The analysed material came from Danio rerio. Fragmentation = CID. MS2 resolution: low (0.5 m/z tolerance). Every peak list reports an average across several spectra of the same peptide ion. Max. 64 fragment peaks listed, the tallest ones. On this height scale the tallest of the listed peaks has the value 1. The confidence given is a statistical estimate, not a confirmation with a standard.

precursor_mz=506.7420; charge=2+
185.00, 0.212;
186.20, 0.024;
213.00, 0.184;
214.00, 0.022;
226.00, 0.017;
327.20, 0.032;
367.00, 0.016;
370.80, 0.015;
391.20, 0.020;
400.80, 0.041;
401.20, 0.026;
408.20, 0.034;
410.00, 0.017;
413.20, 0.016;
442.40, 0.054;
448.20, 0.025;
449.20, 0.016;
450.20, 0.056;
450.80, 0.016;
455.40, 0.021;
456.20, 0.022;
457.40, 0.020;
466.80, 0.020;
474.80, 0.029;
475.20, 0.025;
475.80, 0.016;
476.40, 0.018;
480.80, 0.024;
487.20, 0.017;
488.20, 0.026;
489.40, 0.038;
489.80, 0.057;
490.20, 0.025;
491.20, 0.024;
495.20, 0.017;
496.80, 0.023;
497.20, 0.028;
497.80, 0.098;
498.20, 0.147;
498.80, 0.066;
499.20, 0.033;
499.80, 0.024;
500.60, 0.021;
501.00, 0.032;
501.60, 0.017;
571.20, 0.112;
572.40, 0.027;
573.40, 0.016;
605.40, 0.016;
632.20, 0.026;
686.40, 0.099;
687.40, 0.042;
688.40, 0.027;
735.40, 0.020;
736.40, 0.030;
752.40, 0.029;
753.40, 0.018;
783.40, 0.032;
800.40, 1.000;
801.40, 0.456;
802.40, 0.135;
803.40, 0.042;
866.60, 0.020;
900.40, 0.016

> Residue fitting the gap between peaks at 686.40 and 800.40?
A gap of 114.00 fits asparagine (N), residue mass 114.04.

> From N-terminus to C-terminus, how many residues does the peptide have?
8 amino acid residues.

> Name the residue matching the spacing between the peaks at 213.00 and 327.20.
Delta = 114.20; match: asparagine (N) (residue mass 114.04).

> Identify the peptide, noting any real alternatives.
* LVNDYM[Oxidation]NK | confident, 99%

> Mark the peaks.
185.00 is a2 | 213.00 is b2 | 327.20 is b3 | 391.20 is y3-17 | 408.20 is y3 | 442.40 is b4 | 497.80 is p-18^2 | 571.20 is y4 | 686.40 is y5 | 687.40 is y5 M+1 | 752.40 is b6 | 753.40 is b6 M+1 | 783.40 is y6-17 | 800.40 is y6 | 801.40 is y6 M+1